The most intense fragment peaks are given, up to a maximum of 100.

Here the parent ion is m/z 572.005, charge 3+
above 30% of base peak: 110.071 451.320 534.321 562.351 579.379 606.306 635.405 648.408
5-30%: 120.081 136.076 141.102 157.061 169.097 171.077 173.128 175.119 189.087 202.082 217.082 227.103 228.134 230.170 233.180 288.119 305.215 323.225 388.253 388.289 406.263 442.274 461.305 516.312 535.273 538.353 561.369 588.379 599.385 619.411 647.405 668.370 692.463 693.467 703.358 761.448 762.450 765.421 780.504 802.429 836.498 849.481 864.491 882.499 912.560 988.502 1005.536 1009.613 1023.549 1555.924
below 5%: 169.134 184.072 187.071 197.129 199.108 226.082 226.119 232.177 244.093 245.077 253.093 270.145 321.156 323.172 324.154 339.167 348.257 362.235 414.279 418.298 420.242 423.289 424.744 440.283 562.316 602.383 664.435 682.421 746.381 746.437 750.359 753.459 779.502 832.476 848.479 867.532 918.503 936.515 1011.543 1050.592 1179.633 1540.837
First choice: [TMTpro]-TQLNSSSLQK[TMTpro]
Confidence in the match: 99%
Mods: a TMTpro tag on the N-terminus and a TMTpro tag on K10
Intensity explained: 36%
Bonds covered: 9 of 9
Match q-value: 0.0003
Source protein: Serine/threonine-protein kinase MARK2 (Mark2, O08679)
Protein positions: 87-96
Peak assignments: 305.215 (whole tag) | 406.263 (b1) | 451.320 (y1) | 516.312 (b2-H2O) | 534.321 (b2) | 561.369 (y2-H2O) | 562.351 (y2-NH3) | 579.379 (y2) | 619.411 (a3) | 647.405 (b3) | 692.463 (y3) | 761.448 (b4) | 779.502 (y4) | 848.479 (b5)

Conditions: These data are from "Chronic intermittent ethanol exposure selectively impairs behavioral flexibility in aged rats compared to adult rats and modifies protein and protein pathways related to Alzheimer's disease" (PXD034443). The biological source of the sample is Rattus norvegicus. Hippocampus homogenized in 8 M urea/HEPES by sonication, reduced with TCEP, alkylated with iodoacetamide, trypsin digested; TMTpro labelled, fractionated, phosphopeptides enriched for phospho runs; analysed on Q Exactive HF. Sample conditions: material: hippocampus; time: aged (70 weeks old at start); tmt mix: ethanol gavage and water gavage rats; fraction: 8. The proteins underwent trypsin digestion. Analysis was carried out on Q Exactive HF.